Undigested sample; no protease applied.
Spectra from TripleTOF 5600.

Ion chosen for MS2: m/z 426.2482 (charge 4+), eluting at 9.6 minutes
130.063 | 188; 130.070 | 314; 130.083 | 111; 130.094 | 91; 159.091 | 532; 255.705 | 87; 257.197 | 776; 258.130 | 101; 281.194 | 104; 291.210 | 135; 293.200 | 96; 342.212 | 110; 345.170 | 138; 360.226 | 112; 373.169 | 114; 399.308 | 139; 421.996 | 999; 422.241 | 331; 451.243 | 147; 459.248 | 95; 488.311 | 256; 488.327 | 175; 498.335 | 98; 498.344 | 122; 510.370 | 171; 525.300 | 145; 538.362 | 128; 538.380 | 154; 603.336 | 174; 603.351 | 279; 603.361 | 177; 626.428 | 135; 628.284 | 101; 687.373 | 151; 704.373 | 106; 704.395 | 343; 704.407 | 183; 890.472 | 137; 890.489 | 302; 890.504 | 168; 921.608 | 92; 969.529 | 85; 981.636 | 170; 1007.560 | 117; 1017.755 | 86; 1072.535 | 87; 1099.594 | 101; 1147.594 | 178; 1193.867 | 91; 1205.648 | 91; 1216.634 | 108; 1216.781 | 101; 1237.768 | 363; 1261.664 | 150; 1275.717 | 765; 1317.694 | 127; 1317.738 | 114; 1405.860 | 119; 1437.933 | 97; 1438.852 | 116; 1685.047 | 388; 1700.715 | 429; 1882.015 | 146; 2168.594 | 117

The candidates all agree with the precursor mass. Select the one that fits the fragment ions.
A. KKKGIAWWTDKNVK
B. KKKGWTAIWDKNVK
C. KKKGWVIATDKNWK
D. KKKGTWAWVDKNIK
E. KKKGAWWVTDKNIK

The answer is A. A count of matched b and y ions gives 10 for A, 6 for B, 3 for C, 3 for D and 3 for E.

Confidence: 0.99
Fragment ions:
421.996	precursor-NH3++++
257.197	b2
159.091	immonium W
704.395	y6
603.351	y5
1147.594	y9
488.327	y4
538.380	b5-NH3
687.373	y6-NH3
525.300	y13+++
890.472	y7
626.428	b6
1317.694	y11
360.226	y3
342.212	y3-H2O